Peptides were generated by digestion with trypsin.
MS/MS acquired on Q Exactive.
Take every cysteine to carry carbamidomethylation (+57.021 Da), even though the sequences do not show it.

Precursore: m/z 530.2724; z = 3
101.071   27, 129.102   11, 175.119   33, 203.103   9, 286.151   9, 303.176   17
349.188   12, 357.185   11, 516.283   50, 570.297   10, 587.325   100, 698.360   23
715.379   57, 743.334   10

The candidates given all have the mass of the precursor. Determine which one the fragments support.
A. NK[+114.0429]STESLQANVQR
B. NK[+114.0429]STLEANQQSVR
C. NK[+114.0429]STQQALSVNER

Answer: A

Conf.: 99%
Fragment assignments: 101.071 -> imm Q, 175.119 -> y1, 286.151 -> y2-NH3, 303.176 -> y2, 357.185 -> b2, 516.283 -> y4, 570.297 -> y5-NH3, 587.325 -> y5, 698.360 -> y6-NH3, 715.379 -> y6, 743.334 -> b6-H2O